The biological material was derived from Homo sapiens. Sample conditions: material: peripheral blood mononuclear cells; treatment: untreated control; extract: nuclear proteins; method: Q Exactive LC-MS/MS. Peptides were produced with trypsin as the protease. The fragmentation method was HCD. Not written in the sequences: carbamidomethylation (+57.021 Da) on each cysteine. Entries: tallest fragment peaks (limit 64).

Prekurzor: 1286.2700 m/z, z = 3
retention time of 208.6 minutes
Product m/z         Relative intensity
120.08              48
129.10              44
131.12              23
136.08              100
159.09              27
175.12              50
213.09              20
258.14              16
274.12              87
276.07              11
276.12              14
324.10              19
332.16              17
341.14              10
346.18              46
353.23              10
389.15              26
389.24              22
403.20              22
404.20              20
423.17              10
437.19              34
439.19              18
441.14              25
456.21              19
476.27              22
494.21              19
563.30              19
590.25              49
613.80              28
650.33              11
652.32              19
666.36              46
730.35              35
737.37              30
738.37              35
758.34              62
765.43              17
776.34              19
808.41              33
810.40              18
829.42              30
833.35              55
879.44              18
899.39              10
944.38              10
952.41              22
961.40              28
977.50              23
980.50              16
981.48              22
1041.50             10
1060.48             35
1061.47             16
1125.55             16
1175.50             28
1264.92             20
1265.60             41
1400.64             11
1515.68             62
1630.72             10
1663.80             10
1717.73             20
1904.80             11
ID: IM[Oxidation]RPTDVPDQGLLCDLLWSDPDKDVQGWGENDR (0.99)
Chemical formula: C165H254N46O57S2 | Intensity explained: 46% | Backbone bonds with an ion: 16 of 32
Ion assignments: 175.12 (y1); 404.20 (y3); 590.25 (y5); 776.34 (y6); 833.35 (y7); 961.40 (y8); 1060.48 (y9); 1175.50 (y10); 1515.68 (y13); 758.34 (y13++); 1630.72 (y14); 1717.73 (y15); 952.41 (y16++); 730.35 (b6); 829.42 (b7); 1041.50 (b9); 613.80 (b11++); 977.50 (b17++); 944.38 (y8-NH3); 1400.64 (y12-H2O); 353.23 (b3-CH4SO); 666.36 (b6-CH4SO); 765.43 (b7-CH4SO); 1663.80 (b15-CH4SO); 389.24 (a3); 341.14 (PDQ internal); 389.15 (LCD internal); 456.21 (DPDK internal); 159.09 (W immonium)